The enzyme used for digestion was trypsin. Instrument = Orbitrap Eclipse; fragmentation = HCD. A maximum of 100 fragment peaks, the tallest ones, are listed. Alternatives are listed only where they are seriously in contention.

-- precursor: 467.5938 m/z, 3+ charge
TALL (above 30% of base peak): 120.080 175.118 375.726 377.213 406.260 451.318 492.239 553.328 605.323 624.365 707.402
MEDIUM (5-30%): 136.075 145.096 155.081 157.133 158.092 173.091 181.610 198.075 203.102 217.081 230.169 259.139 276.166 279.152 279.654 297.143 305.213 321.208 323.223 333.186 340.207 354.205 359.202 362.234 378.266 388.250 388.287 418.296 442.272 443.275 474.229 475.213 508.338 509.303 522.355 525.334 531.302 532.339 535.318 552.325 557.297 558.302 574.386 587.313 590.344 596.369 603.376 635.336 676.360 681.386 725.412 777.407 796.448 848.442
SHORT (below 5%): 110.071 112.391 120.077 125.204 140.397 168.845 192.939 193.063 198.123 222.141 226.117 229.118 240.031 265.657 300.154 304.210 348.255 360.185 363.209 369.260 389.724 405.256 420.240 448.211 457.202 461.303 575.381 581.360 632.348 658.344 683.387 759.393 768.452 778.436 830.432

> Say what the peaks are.
120.08,imm. F
145.10,int. AT-CO
155.08,int. AT-H2O
158.09,y1-NH3
173.09,int. AT
175.12,y1
203.10,int. TT
217.08,int. DT
229.12,int. LD
259.14,y2-NH3
276.17,y2
300.15,int. ALD
305.21,cleaved tag
359.20,y3-H2O
360.19,y3-NH3
377.21,y3
378.27,a1
406.26,b1
474.23,y4-H2O
475.21,y4-NH3
492.24,y4
525.33,a2
535.32,b2-H2O
553.33,b2
587.31,y5-H2O
596.37,a3
605.32,y5
624.37,b3
658.34,y6-H2O
676.36,y6
707.40,b4-H2O
725.41,b4
759.39,y7-H2O
768.45,a5
777.41,y7
778.44,b5-H2O
796.45,b5
830.43,y8-H2O
848.44,y8

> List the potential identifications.
[TMTpro]-TFATALDTTR, 0.99

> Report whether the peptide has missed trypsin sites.
None.

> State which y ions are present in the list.
y1, y2, y3, y4, y5, y6, y7 and y8.

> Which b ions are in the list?
b1, b2, b3, b4 and b5.

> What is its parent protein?
HAUS augmin-like complex subunit 8 (HAUS8, Q9BT25), residues 235 to 244.